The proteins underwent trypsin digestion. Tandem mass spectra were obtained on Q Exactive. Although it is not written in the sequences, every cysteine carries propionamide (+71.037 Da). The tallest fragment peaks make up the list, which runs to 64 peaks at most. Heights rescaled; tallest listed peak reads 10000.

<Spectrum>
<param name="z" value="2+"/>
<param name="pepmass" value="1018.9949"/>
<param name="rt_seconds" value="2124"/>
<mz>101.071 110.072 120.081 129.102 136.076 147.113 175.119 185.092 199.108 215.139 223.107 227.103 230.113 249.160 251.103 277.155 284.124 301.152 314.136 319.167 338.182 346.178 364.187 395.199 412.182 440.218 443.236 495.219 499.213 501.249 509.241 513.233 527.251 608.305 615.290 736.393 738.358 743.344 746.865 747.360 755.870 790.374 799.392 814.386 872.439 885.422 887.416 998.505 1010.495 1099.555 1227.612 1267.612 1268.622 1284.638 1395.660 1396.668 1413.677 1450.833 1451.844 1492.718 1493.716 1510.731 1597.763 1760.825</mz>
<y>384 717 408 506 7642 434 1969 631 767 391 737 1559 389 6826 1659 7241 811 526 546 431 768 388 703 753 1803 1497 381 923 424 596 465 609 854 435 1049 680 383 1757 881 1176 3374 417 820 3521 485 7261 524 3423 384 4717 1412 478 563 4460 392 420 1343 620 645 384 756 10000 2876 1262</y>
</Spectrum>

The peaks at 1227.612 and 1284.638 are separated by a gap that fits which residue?
The two peaks differ by 57.026; this matches glycine (G), residue mass 57.021.

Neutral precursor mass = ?
The neutral mass is 2035.975 Da, from (m/z − 1.00728) × 2.

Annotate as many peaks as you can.
101.07 = Q immonium, 136.08 = Y immonium, 175.12 = y1, 185.09 = int(SP), 199.11 = int(PE-CO), 215.14 = int(TI), 223.11 = int(YS-CO), 227.10 = int(PE), 230.11 = int(QT), 249.16 = a2, 251.10 = int(YS), 277.16 = b2, 284.12 = int(PEG), 314.14 = int(SPE), 338.18 = y2, 346.18 = int(LYS-H2O), 364.19 = int(LYS), 412.18 = int(PEGQ), 440.22 = b3, 501.25 = y3, 509.24 = b4-H2O, 513.23 = int(PEGQT), 527.25 = b4, 615.29 = y4, 743.34 = y5, 746.87 = y13-H2O(2+), 747.36 = y13-NH3(2+), 755.87 = y13(2+), 790.37 = y14-H2O(2+), 799.39 = y14(2+), 814.39 = y6, 885.42 = y7, 998.51 = y8, 1099.56 = y9, 1227.61 = y10, 1267.61 = y11-NH3, 1268.62 = y11-NH3+i, 1284.64 = y11, 1395.66 = y12-H2O, 1396.67 = y12-H2O+i, 1413.68 = y12, 1492.72 = y13-H2O, 1493.72 = y13-NH3, 1510.73 = y13, 1597.76 = y14, 1760.83 = y15

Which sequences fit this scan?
{"YLYSPEGQTIAAQNYYR": "secure"}

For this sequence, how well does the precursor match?
Calculated m/z 1018.9893 implies an error of +5.5 ppm.

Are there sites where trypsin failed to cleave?
There are none.

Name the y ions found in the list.
y1, y2, y3, y4, y5, y6, y7, y8, y9, y10, y11, y12, y13, y14 and y15.

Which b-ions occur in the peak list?
b2, b3 and b4.